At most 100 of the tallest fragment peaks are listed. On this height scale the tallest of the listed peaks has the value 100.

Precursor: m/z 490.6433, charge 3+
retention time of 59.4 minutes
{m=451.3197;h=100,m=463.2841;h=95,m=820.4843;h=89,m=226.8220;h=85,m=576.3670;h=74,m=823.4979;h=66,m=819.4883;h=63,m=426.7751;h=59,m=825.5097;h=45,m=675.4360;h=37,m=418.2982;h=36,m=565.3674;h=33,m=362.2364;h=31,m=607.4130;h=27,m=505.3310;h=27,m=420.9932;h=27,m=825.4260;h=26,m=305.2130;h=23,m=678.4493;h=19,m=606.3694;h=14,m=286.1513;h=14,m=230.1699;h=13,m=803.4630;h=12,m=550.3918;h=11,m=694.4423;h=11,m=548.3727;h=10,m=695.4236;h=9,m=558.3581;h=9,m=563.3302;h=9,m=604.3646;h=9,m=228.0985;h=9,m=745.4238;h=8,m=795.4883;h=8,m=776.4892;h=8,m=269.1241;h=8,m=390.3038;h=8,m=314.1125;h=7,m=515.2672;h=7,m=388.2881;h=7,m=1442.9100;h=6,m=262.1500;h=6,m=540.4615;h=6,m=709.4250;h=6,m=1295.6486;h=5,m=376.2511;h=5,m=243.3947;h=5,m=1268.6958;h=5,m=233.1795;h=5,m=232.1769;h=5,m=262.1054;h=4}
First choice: [TMTpro]-ISAVTSGVK[TMTpro] [confident]
Modified residues: a TMTpro tag on the N-terminus and a TMTpro tag on K9
Monoisotopic mass: 1468.9110 Da
Precursor mass error: -2.0 ppm
Intensity explained: 32%
Neutral mass: 1468.908 Da
Fragment annotation:
305.2130: whole tag
390.3038: a_1
418.2982: b_1
451.3197: y_1
505.3310: b_2
548.3727: a_3
550.3918: y_2
558.3581: b_3-H2O
576.3670: b_3
607.4130: y_3
675.4360: b_4
694.4423: y_4
776.4892: b_5
795.4883: y_5

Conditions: The protein sample was treated with trypsin for digestion. Instrument: Orbitrap Fusion Lumos.